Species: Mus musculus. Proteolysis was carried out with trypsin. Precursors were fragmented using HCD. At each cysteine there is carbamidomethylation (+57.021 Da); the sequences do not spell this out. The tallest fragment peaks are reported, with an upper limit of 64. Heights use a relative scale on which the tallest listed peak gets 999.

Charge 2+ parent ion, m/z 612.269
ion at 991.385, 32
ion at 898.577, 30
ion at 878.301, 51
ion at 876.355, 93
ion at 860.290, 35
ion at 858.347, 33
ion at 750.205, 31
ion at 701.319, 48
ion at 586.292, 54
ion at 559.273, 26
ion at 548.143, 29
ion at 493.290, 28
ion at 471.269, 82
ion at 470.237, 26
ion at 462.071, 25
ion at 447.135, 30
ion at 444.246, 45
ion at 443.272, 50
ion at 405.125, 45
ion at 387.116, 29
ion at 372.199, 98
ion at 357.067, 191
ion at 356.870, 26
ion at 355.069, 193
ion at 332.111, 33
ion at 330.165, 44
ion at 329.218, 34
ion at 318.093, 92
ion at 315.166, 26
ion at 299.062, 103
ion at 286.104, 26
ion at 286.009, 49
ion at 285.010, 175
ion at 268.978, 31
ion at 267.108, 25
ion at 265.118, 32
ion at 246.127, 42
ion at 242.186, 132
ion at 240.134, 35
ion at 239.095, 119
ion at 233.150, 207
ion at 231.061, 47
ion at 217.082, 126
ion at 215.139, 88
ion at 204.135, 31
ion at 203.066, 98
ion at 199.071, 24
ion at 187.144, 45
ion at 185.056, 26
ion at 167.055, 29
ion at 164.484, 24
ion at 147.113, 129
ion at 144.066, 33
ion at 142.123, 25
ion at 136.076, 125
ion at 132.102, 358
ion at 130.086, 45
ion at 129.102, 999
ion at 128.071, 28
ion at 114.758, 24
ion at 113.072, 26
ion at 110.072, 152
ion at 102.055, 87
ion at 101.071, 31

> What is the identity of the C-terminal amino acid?
Leucine or isoleucine (L/I)

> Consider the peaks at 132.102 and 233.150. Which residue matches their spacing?
The observed gap, 101.048, agrees with the residue mass of threonine (T), 101.048.

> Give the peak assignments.
132.102 -> y1+ +L; 233.150 -> y2+ +T; 242.186 -> b2+ +LK; 329.218 -> b3+ +S; 444.246 -> b4+ +D; 559.273 -> b5+ +D; 876.355 -> b8+ +SDD; 991.385 -> b9+ +D; 215.139 -> y2-H2O+; 330.165 -> y3-H2O+; 858.347 -> b8-H2O+; 318.093 -> int SDD; 332.111 -> int DDT; 405.125 -> int SDDS; 447.135 -> int DDDT

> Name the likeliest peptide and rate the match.
LKSDDSDDDTL
Probability: 99%
Close rivals: n/a

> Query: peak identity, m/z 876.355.
m/z 876.355 corresponds to b8+, i.e. the first 8 residues (LKSDDSDD), charge 1+.